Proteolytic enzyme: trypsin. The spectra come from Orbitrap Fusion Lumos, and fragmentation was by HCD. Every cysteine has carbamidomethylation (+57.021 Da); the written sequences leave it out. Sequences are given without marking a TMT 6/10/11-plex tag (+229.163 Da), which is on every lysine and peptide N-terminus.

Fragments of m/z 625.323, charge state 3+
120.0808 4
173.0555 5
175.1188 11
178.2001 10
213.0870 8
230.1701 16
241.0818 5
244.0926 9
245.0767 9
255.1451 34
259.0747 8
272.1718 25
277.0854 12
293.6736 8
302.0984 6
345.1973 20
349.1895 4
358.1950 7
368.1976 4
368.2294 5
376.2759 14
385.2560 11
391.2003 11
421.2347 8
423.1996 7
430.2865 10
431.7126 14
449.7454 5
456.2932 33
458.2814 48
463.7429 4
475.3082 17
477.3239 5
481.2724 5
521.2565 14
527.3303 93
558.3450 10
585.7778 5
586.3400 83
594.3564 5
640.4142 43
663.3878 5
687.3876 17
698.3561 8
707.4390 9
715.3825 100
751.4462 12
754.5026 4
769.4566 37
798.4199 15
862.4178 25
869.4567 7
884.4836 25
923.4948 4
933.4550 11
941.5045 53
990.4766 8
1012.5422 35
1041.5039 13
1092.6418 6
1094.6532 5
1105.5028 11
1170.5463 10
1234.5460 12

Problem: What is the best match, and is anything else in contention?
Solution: DLQEM(ox)AGDEIAALPR, 0.99

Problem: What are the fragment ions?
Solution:
175.1188: y1
272.1718: y2
385.2560: y3
456.2932: y4
527.3303: y5
640.4142: y6
769.4566: y7
884.4836: y8
941.5045: y9
1012.5422: y10
345.1973: b1
458.2814: b2
586.3400: b3
715.3825: b4
862.4178: b5
933.4550: b6
990.4766: b7
1105.5028: b8
1234.5460: b9
255.1451: y2-17
368.2294: y3-17
751.4462: y7-18
923.4948: y9-18
698.3561: b4-17
798.4199: b5-64
869.4567: b6-64
1041.5039: b8-64
1170.5463: b9-64
430.2865: a2
558.3450: a3
687.3876: a4
173.0555: GD internal
244.0926: AGD internal
245.0767: DE internal
259.0747: EM(ox)-18 internal
277.0854: EM(ox) internal
302.0984: GDE internal
230.1701: tag ion

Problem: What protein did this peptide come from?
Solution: Small ribosomal subunit protein uS14m (Mrps14, Q9CR88), residues 66 to 80.